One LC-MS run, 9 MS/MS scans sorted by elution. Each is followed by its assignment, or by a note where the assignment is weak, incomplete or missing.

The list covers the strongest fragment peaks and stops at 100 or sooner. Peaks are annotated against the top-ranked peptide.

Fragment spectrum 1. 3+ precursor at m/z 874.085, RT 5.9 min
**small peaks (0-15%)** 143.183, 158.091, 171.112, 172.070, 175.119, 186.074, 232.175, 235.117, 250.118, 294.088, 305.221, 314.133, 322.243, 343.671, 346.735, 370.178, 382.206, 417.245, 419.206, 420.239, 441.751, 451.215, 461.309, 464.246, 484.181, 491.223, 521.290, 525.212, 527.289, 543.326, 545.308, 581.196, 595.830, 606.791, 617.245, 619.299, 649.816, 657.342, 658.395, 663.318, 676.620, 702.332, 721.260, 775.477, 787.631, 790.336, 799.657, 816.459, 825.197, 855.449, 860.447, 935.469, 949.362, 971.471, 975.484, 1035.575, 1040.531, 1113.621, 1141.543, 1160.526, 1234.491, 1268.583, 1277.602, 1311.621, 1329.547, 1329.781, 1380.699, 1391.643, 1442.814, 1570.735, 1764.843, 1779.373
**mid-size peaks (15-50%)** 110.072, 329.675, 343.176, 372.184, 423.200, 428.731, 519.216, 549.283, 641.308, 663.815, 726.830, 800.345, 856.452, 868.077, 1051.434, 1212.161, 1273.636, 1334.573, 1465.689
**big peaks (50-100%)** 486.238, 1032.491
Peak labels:
- 175.119: y1
- 417.245: y3
- 545.308: y4
- 658.395: y5
- 860.447: y7
- 975.484: y8
- 1032.491: y9
- 1465.689: y13
- 420.239: b1
- 549.283: b2
- 343.671: b3^2+
- 372.184: b4^2+
- 856.452: b5
- 428.731: b5^2+
- 971.471: b6
- 486.238: b6^2+
- 606.791: b9^2+
- 663.815: b10^2+
- 158.091: y1-NH3
- 527.289: y4-H2O
- 1277.602: y11-NH3
- 1391.643: y12-NH3
- 1570.735: b12-H2O
- 521.290: a2
- 868.077: precursor-H2O^3+
- 171.112: internal GI
- 172.070: internal GN
- 423.200: internal HGID
- 519.216: internal PSGNY
- 110.072: imm H
Potential peptides:
1) (tmtpro)-DEHGIDPSGNYVGDSDLQLER, probability 99%

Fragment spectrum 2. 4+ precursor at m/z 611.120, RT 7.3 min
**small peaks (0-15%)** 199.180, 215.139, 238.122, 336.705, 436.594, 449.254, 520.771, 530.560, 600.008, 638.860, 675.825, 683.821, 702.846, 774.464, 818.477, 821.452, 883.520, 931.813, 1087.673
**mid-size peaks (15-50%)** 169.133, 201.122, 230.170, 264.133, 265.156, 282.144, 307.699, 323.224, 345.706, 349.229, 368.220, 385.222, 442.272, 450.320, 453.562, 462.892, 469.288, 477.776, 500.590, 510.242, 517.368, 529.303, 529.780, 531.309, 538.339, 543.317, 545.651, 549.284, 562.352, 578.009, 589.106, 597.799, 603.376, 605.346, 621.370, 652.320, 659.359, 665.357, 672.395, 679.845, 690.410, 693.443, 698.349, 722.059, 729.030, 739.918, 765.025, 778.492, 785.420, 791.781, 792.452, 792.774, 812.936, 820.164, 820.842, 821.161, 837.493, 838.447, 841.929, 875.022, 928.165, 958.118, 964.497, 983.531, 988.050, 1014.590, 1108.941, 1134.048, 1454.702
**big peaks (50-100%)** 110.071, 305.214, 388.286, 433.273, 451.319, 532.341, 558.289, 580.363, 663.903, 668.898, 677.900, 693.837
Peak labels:
- 451.319: y1
- 580.363: y2
- 693.443: y3
- 1087.673: y7
- 433.273: b1
- 532.341: b2
- 603.376: b3
- 690.410: b4
- 821.452: b5
- 677.900: b7^2+
- 818.477: b10^2+
- 875.022: b11^2+
- 562.352: y2-H2O
- 672.395: b4-H2O
- 668.898: b7-H2O^2+
- 264.133: internal PT(-h2o)T-H2O
- 282.144: internal PT(-h2o)T
- 305.214: intact tag
Potential peptides:
1) (tmtpro)-QVASMTK(tmtpro)PT(-h2o)TIIEK(tmtpro), probability 35%
2) (tmtpro)-QVASMTK(tmtpro)PTT(-h2o)IIEK(tmtpro), probability 35%
3) (tmtpro)-QVASMT(-h2o)K(tmtpro)PTTIIEK(tmtpro), probability 20%
The doubt is over which residue is modified.

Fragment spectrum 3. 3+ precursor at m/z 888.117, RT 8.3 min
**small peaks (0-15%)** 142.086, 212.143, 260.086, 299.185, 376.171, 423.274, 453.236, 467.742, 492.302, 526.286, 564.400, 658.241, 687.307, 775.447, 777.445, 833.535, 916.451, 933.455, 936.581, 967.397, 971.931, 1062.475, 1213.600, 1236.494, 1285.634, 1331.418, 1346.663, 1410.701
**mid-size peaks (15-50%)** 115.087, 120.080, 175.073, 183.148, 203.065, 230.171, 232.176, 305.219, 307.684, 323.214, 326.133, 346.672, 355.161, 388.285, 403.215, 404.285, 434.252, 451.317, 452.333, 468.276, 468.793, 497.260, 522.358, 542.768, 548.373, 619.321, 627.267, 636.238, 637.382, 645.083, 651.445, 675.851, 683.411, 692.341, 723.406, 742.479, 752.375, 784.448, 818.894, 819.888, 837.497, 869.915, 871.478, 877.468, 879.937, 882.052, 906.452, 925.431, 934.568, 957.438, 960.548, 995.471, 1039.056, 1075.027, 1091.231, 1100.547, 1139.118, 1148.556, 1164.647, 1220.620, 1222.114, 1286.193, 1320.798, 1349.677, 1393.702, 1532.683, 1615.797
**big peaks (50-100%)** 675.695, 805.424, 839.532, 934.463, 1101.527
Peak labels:
- 451.317: y1
- 522.358: y2
- 637.382: y3
- 784.448: y4
- 871.478: y5
- 1101.527: y7
- 434.252: b1
- 692.341: b3
- 805.424: b4
- 934.463: b5
- 1148.556: b7
- 1410.701: y10-NH3
- 916.451: b5-H2O
- 1062.475: b16-NH3^2+
- 120.080: imm F
Potential peptides:
1) (tmtpro)-EEEIEVDSRVADN(deam)SFDAK(tmtpro), probability 80%
2) (tmtpro)-EEEIEVDSRVADNSFDAK(tmtpro) via the M+1 peak, probability 5%
The extra dalton could be deamidation or an isotope peak.

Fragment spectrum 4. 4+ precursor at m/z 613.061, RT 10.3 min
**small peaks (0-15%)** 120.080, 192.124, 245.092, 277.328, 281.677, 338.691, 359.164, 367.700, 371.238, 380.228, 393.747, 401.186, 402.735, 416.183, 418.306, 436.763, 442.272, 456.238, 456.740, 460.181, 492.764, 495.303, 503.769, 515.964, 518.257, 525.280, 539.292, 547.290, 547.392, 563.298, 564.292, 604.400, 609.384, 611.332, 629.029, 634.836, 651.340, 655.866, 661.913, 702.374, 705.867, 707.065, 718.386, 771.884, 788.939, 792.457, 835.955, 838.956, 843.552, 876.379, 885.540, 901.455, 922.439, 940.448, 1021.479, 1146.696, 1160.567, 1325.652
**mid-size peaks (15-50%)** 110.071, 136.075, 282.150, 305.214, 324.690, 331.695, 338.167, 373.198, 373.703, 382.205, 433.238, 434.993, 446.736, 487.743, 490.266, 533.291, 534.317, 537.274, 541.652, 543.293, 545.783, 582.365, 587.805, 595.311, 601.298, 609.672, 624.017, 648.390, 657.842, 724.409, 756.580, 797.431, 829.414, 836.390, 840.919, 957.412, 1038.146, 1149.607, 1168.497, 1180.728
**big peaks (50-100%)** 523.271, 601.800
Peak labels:
- 563.298: y4
- 282.150: y4^2+
- 836.390: y7
- 1021.479: y9
- 338.691: b3^2+
- 382.205: b4^2+
- 537.274: b6^2+
- 601.298: b7^2+
- 657.842: b8^2+
- 371.238: y3-CH4SO
- 829.414: y8-CH4SO
- 876.379: y8-NH3
- 373.198: b4-H2O^2+
- 446.736: b5-H2O^2+
- 705.867: b9-NH3^2+
- 648.390: a3
- 110.071: imm H
- 120.080: imm F
- 136.075: imm Y
- 305.214: intact tag
- 373.703: b4-H2O^2+ iso1
- 601.800: b7^2+ iso1
Potential peptides:
1) (tmtpro)-SFHSFYQLLQGGSEQM(ox)LR via the M+1 peak, probability 25%

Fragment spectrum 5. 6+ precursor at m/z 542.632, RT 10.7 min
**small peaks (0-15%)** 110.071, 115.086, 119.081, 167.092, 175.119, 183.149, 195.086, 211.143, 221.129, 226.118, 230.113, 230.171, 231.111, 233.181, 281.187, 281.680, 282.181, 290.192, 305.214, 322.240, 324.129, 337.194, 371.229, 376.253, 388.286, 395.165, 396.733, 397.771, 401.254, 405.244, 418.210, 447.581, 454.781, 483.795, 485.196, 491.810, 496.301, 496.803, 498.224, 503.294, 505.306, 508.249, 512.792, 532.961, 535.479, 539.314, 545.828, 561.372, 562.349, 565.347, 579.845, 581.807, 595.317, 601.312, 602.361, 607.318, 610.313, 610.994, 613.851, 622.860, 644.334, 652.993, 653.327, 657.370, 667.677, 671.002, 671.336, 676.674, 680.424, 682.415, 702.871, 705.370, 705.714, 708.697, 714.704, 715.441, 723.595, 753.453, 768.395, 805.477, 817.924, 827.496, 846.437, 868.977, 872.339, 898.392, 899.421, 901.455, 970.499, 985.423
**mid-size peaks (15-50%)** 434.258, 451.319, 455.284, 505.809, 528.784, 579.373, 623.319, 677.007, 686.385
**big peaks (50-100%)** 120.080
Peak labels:
- 451.319: y1
- 579.373: y2
- 290.192: y2^2+
- 680.424: y3
- 827.496: y4
- 397.771: b2^2+
- 455.284: b3^2+
- 505.809: b4^2+
- 622.860: b6^2+
- 702.871: b7^2+
- 768.395: b8^2+
- 817.924: b9^2+
- 846.437: b10^2+
- 610.313: b11^3+
- 653.327: b12^3+
- 677.007: b13^3+
- 714.704: b14^3+
- 562.349: y2-NH3
- 281.680: y2-NH3^2+
- 405.244: y4-H2O^2+
- 545.828: y7-H2O^2+
- 496.803: b4-H2O^2+
- 613.851: b6-H2O^2+
- 167.092: internal GH-CO
- 183.149: internal LP-CO
- 195.086: internal GH
- 211.143: internal LP
- 230.113: internal TQ
- 282.181: internal ALP
- 324.129: internal GHE
- 395.165: internal GHEA
- 110.071: imm H
- 120.080: imm F
- 305.214: intact tag
Potential peptides:
1) (tmtpro)-K(tmtpro)GDTFSC(cam)MVGHEALPLAFTQK(tmtpro) via the M+1 peak, probability 99%

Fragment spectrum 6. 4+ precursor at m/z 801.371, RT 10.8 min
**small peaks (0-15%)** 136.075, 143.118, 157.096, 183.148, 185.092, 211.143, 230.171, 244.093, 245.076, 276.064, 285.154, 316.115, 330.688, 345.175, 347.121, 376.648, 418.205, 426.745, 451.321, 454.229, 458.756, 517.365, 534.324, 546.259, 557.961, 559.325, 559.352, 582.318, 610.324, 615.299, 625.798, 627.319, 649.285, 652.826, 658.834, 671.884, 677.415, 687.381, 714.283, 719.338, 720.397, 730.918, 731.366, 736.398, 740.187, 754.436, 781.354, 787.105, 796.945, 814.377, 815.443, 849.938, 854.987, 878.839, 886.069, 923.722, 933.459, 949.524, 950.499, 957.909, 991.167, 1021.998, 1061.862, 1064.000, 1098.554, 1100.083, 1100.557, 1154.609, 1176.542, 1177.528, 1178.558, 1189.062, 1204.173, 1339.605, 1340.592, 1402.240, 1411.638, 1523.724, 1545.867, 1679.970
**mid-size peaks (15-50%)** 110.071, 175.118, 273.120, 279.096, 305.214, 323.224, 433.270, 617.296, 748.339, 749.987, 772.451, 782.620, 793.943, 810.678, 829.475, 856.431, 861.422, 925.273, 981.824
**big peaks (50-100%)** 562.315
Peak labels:
- 175.118: y1
- 418.205: y3
- 546.259: y4
- 617.296: y5
- 748.339: y6
- 861.422: y7
- 1176.542: y10
- 1339.605: y11
- 1523.724: y13
- 433.270: b1
- 562.315: b2
- 772.451: b4
- 829.475: b5
- 273.120: y2-NH3
- 754.436: b4-H2O
- 1100.557: b8-H2O
- 534.324: a2
- 316.115: internal DEA
- 347.121: internal GSDS
- 136.075: imm Y
- 305.214: intact tag
Potential peptides:
1) (tmtpro)-QEPLGSDSEGVN(deam)C(cam)LAYDEAIMAQQDR via the M+1 peak, probability 90%

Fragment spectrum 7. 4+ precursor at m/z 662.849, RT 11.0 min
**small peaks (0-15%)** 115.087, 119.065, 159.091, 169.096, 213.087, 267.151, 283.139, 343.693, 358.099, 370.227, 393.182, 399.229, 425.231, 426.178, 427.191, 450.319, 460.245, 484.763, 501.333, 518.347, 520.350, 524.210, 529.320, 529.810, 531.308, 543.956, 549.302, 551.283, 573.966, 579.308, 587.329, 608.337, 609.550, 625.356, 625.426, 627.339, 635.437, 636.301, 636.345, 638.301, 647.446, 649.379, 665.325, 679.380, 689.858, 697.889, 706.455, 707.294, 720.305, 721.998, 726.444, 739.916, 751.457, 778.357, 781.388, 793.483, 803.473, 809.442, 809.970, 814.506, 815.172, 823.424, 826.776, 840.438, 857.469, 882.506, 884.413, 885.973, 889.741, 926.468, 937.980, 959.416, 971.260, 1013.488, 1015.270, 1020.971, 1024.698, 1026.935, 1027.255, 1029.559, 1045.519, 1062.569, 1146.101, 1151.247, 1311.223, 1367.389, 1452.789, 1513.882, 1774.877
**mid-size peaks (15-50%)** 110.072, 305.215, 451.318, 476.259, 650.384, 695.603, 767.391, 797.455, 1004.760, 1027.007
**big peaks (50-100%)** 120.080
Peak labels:
- 451.318: y1
- 882.506: y5
- 679.380: y9^2+
- 650.384: b3
- 797.455: b4
- 647.446: y3-H2O
- 501.333: b2-H2O
- 476.259: internal PQHL
- 110.072: imm H
- 120.080: imm F
- 305.215: intact tag
Potential peptides:
1) (tmtpro)-TLMFFEGC(cam)PQHLGC(cam)TIK(tmtpro) via the M+1 peak, probability 75%

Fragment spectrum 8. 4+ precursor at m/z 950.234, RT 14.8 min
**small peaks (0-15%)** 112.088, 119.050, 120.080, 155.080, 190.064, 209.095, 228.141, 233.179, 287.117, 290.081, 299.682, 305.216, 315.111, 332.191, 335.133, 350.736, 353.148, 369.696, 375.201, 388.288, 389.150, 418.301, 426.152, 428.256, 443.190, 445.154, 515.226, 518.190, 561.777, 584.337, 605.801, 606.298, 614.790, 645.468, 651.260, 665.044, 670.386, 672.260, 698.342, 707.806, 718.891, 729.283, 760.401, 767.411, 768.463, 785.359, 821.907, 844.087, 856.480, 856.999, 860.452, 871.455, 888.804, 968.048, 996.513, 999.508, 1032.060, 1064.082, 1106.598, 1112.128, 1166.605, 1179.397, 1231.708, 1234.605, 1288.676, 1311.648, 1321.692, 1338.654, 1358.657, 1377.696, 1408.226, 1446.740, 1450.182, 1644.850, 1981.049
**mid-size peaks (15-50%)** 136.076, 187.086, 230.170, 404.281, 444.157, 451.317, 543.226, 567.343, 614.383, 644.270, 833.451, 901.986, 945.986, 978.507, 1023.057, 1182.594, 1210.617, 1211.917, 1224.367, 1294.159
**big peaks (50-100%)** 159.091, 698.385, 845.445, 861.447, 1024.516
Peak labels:
- 451.317: y1
- 614.383: y2
- 1377.696: y8
- 767.411: y9^2+
- 845.445: y11^2+
- 901.986: y12^2+
- 1023.057: y14^2+
- 1294.159: y19^2+
- 404.281: b1
- 567.343: b2
- 698.385: b3
- 861.447: b4
- 1024.516: b5
- 1210.617: b17^2+
- 999.508: y5-NH3
- 1064.082: y15-NH3^2+
- 670.386: a3
- 833.451: a4
- 996.513: a5
- 155.080: internal PG
- 290.081: internal C(cam)E
- 315.111: internal PGC(cam)
- 389.150: internal C(cam)EV
- 518.190: internal C(cam)EVE
- 672.260: internal PGC(cam)EVE
- 112.088: imm R-NH3
- 136.076: imm Y
- 159.091: imm W
- 305.216: intact tag
Potential peptides:
1) (tmtpro)-VYMYYWPGC(cam)EVEILGVRPTYC(cam)LEYK(tmtpro) via the M+1 peak, probability 99%

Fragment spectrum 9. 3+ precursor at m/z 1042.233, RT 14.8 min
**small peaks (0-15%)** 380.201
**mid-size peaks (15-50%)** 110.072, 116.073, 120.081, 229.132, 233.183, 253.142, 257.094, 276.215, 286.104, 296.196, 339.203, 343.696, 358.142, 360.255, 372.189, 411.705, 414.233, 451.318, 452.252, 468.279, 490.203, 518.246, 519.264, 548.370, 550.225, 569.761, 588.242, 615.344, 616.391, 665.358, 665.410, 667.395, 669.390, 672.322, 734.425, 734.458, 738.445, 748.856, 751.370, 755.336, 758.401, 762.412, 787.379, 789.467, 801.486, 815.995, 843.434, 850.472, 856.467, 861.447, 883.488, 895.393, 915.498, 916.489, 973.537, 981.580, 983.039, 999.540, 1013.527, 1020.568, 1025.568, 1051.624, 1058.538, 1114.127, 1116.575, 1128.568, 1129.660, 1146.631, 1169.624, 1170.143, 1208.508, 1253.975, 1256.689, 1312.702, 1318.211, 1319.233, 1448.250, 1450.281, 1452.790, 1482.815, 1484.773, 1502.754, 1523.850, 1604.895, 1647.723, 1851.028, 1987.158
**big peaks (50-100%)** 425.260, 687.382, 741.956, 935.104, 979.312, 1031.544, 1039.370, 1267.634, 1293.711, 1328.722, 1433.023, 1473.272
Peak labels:
- 425.260: y3
- 667.395: y5
- 1293.711: y11
- 452.252: b1
- 751.370: b4
- 850.472: y7-NH3
- 758.401: b5-CH4SO
- 1020.568: precursor-CH4SO^3+
- 110.072: imm H
- 120.081: imm F
Potential peptides:
1) (tmtpro)-M(ox)SPDAMNALFK(tmtpro)PTIDSIIEHLR via the M+1 peak, probability 50%

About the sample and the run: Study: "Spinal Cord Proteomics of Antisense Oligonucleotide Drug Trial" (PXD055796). This sample is of Homo sapiens origin. Experimental condition: run type: fraction series; material: spinal cord tissue; extract: high-pH reversed-phase peptide fraction; fraction: 25. Digestion of the proteins employed trypsin. Fragmentation was carried out by HCD, with Orbitrap Astral as the instrument.